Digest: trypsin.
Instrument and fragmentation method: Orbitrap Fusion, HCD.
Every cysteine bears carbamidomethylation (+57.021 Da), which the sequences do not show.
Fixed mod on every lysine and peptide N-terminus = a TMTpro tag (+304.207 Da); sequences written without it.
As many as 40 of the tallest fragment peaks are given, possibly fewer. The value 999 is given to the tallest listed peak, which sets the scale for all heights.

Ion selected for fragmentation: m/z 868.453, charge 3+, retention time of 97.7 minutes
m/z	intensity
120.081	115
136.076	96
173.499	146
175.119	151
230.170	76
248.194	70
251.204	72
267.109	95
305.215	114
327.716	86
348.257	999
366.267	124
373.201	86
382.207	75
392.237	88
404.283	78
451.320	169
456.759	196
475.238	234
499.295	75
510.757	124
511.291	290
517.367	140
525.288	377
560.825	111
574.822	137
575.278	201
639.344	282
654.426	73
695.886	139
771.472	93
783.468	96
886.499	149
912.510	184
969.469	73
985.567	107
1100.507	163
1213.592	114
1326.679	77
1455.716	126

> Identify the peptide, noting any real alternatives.
VLHEEHVELLMEEFEFLR
Confidence: very strong
Also possible: none

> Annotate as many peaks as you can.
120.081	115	F immonium
136.076	96	unknown
173.499	146	unknown
175.119	151	y1
230.170	76	unknown
248.194	70	unknown
251.204	72	unknown
267.109	95	internal-HE
305.215	114	cleaved tag
327.716	86	b3(2+)
348.257	999	unknown
366.267	124	unknown
373.201	86	unknown
382.207	75	unknown
392.237	88	b4(2+)
404.283	78	b1
451.320	169	unknown
456.759	196	b5(2+)
475.238	234	unknown
499.295	75	unknown
510.757	124	unknown
511.291	290	unknown
517.367	140	b2
525.288	377	b6(2+)
560.825	111	unknown
574.822	137	b7(2+)
575.278	201	unknown
639.344	282	b8(2+)
654.426	73	b3
695.886	139	b9(2+)
771.472	93	unknown
783.468	96	b4
886.499	149	unknown
912.510	184	b5
969.469	73	y7
985.567	107	unknown
1100.507	163	y8
1213.592	114	y9
1326.679	77	y10
1455.716	126	y11

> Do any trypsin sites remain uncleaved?
Zero missed sites.

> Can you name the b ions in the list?
b1, b2, b3, b4, b5, b6, b7, b8 and b9.